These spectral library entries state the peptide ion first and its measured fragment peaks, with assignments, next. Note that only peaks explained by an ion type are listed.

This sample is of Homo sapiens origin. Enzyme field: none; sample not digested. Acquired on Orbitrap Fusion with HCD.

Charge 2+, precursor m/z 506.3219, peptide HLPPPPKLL
84.081 9 "immonium K-17"
86.096 21 "immonium L/I"
110.071 45 "immonium H"
132.102 2 "y1"
167.118 3 "internal PP-28"
195.113 7 "internal PP"
223.131 2 "b4^2"
223.155 56 "a2"
226.155 14 "internal PK"
245.186 3 "y2"
251.150 77 "b2"
271.659 2 "b5^2"
323.208 10 "internal PPK"
332.723 2 "y6^2"
339.239 4 "internal PKL"
348.203 1 "b3"
373.281 2 "y3"
381.250 9 "y7^2"
384.232 2 "b7^2"
420.260 3 "internal PPPK"
431.769 2 "b8-18^2"
436.292 2 "internal PPKL"
440.774 6 "b8^2"
445.256 6 "b4"
470.334 5 "y4"
517.314 4 "internal PPPPK"
542.307 2 "b5"
567.387 32 "y5"
630.398 2 "internal PPPPKL"
664.440 19 "y6"
761.492 100 "y7"
767.461 2 "b7"
P(correct): 0.99

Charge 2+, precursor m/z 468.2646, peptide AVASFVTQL
84.044 21 "immonium Q-17"
86.096 50 "immonium L/I"
101.071 16 "immonium Q"
120.081 45 "immonium F"
132.102 46 "y1"
143.118 100 "a2"
159.077 4 "internal AS"
171.113 66 "b2"
173.129 8 "internal VT-28"
183.113 5 "internal VT-18"
201.124 8 "internal VT"
207.113 9 "internal SF-28"
212.103 9 "internal TQ-18"
219.150 7 "internal FV-28"
230.114 23 "internal TQ"
235.108 8 "internal SF"
242.150 33 "b3"
243.134 23 "y2-17"
247.145 3 "internal FV"
260.161 15 "y2"
288.135 23 "internal ASF-18"
306.146 9 "internal ASF"
311.172 10 "b4-18"
329.183 9 "b4"
334.177 4 "internal SFV"
344.182 13 "y3-17"
361.209 27 "y3"
405.214 10 "internal VASF"
448.257 4 "a5"
458.241 15 "b5-18"
459.257 4 "parent-18^2"
460.277 5 "y4"
476.251 15 "b5"
547.325 4 "a6"
557.309 9 "b6-18"
575.320 23 "b6"
607.347 5 "y5"
658.357 9 "b7-18"
676.368 7 "b7"
694.379 5 "y6"
747.405 5 "y7-18"
748.392 5 "y7-17"
765.415 22 "y7"
786.415 8 "b8-18"
804.426 14 "b8"
P(correct): 0.99

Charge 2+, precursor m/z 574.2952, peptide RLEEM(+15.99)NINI
84.044 5 "immonium E-18"
86.096 100 "immonium L/I"
87.055 15 "immonium N"
132.102 13 "y1"
228.135 8 "y2-18"
229.119 22 "y2-17"
246.145 54 "y2"
270.193 7 "b2"
338.161 8 "b5^2"
371.240 4 "a3"
395.183 8 "b6^2"
399.236 18 "b3"
451.724 24 "b7^2"
500.233 10 "b8-17^2"
500.283 9 "a4"
508.746 33 "b8^2"
528.279 33 "b4"
565.289 23 "parent-18^2"
565.783 33 "parent-17^2"
611.316 7 "b5-64"
675.314 28 "b5"
725.359 23 "b6-64"
761.362 9 "a6"
772.332 5 "b6-17"
789.357 65 "b6"
838.442 7 "b7-64"
874.446 23 "a7"
902.441 94 "b7"
952.484 4 "b8-64"
1016.484 21 "b8"
P(correct): 0.99

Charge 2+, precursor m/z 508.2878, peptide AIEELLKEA
84.044 7 "immonium E-18"
84.081 15 "immonium K-17"
86.096 100 "immonium L/I"
90.055 5 "y1"
102.055 9 "immonium E"
157.134 47 "a2"
185.129 19 "b2"
201.087 11 "y2-18"
215.139 4 "internal IE-28"
219.098 5 "y2"
242.186 6 "internal LK"
243.134 8 "internal IE"
259.093 9 "internal EE"
347.193 13 "y3"
372.177 7 "internal IEE"
443.215 4 "b4"
460.277 8 "y4"
463.764 5 "b8^2"
556.298 6 "b5"
573.361 5 "y5"
669.383 8 "b6"
702.403 7 "y6"
797.475 6 "b7"
831.445 24 "y7"
926.518 6 "b8"
P(correct): 0.99

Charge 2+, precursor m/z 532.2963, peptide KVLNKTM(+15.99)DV
84.081 100 "immonium K-17"
86.096 8 "immonium L/I"
101.107 8 "a1"
118.086 3 "y1"
200.176 4 "a2"
210.160 6 "b2-18"
211.144 5 "b2-17"
228.171 7 "b2"
233.113 3 "y2"
323.244 3 "b3-18"
327.203 2 "internal VLN"
341.254 2 "b3"
356.229 4 "internal LNK"
364.117 3 "internal TM(+15.99)D"
380.149 3 "y3"
438.270 3 "b4-17"
455.298 3 "b4"
457.276 6 "internal LNKT"
473.755 7 "b8^2"
481.196 5 "y4"
500.295 26 "parent-64^2"
523.289 4 "parent-18^2"
523.782 10 "parent-17^2"
545.292 4 "y5-64"
583.393 3 "b5"
609.291 8 "y5"
659.335 5 "y6-64"
723.333 12 "y6"
772.417 13 "y7-64"
818.407 5 "y7-18"
819.399 4 "y7-17"
836.416 38 "y7"
871.487 6 "y8-64"
935.485 16 "y8"
P(correct): 0.99